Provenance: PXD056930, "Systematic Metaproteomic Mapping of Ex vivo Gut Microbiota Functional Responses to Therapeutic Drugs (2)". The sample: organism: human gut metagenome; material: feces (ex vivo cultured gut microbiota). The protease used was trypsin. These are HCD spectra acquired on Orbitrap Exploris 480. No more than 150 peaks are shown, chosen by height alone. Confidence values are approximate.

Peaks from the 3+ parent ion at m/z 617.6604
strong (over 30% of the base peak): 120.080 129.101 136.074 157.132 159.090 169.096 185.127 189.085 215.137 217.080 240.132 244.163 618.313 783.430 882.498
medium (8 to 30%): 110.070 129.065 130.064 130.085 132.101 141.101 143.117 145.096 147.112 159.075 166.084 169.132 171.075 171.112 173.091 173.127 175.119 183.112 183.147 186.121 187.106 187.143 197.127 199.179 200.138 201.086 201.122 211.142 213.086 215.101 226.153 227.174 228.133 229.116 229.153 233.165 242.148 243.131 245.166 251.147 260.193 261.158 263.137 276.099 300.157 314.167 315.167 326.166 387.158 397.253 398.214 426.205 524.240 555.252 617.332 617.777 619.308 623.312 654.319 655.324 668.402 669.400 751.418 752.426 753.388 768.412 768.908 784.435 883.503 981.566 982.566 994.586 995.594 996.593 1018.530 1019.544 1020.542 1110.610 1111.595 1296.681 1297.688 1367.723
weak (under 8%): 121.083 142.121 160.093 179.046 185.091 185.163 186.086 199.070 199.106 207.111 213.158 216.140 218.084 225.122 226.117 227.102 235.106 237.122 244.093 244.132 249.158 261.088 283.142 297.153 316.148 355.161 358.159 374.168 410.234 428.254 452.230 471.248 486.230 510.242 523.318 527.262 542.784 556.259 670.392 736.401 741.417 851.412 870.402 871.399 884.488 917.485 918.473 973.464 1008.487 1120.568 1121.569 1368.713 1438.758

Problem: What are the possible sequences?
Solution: TDVPAAWEVVDGTIHIK 0.99

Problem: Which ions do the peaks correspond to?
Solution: 110.070 (Imm-H); 129.101 (y1-H2O); 130.085 (y1-NH3); 147.112 (y1); 159.090 (Imm-W); 160.093 (Imm-W isotope); 189.085 (a2); 199.070 (b2-H2O); 217.080 (b2); 218.084 (b2 isotope); 240.132 (internal PAA); 260.193 (y2); 314.167 (internal VVD); 316.148 (b3); 397.253 (y3); 486.230 (internal AWEV); 555.252 (internal PAAWE); 556.259 (internal PAAWE isotope); 654.319 (internal PAAWEV); 655.324 (internal PAAWEV isotope); 668.402 (y6); 669.400 (y6 isotope); 768.412 (y14++); 768.908 (y14++ isotope); 783.430 (y7); 784.435 (y7 isotope); 882.498 (y8); 883.503 (y8 isotope); 981.566 (y9); 982.566 (y9 isotope); 1110.610 (y10); 1296.681 (y11); 1297.688 (y11 isotope); 1367.723 (y12); 1438.758 (y13)